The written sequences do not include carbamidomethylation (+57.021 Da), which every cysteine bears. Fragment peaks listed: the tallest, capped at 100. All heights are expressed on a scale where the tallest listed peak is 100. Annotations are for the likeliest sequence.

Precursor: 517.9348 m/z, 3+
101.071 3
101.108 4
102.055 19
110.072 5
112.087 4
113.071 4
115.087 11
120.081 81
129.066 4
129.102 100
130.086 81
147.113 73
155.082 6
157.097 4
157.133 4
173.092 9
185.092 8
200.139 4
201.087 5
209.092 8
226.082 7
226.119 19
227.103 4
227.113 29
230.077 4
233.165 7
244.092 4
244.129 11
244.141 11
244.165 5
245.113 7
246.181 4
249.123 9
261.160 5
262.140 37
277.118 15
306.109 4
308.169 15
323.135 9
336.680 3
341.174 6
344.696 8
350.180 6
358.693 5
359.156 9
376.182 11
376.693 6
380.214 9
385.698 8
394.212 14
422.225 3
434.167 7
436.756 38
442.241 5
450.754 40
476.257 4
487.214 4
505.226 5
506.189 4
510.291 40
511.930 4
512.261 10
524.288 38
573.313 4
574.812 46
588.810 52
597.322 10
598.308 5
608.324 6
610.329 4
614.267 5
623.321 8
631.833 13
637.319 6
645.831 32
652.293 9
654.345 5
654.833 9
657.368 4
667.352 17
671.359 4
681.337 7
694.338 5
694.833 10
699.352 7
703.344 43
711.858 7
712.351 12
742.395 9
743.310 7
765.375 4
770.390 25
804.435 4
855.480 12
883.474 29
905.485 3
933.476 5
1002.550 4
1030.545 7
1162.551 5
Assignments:
y1 147.113
y2 262.140
y3 376.182
y4 505.226
y5 652.293
y6 765.375
y12 2+ 654.833
b2 244.141
b6 2+ 308.169
b7 2+ 358.693
b8 2+ 394.212
b9 2+ 450.754
b10 2+ 524.288
b11 2+ 588.810
b12 2+ 645.831
b13 2+ 703.344
y1-H2O 129.102
y1-NH3 130.086
y2-H2O 244.129
y2-NH3 245.113
y3-NH3 359.156
y4-H2O 487.214
b2-NH3 227.113
b6-H2O 597.322
b6-NH3 598.308
b7-NH3 699.352
b7-NH3 2+ 350.180
b8-NH3 770.390
b8-NH3 2+ 385.698
b9-NH3 883.474
b9-NH3 2+ 442.241
b10-NH3 1030.545
b12-NH3 2+ 637.319
b13-H2O 2+ 694.338
b13-NH3 2+ 694.833
precursor-H2O 3+ 511.930
precursor-NH3 3+ 512.261
int TA-H2O 155.082
int TA 173.092
int EN-H2O 226.082
int ND 230.077
int LF-CO 233.165
int EN 244.092
int FE-CO 249.123
int LF 261.160
int FE 277.118
int FEND 506.189
imm(K) 101.108
imm(E) 102.055
imm(R-NH3) 112.087
imm(F) 120.081
Possible peptides:
- SRGGTRTALFENDK (0.99)
Elemental formula: C64H106N22O23
Calculated monoisotopic mass: 1550.7801 Da
Precursor error: +1.6 ppm
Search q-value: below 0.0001
Order not shown by the fragments: S1-R2, G3-R6

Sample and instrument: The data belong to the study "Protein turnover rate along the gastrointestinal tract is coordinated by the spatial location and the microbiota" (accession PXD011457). The sample was prepared from Mus musculus. Sample details: fraction: SAX fraction pH 11. Protease used: trypsin. Fragmentation: HCD.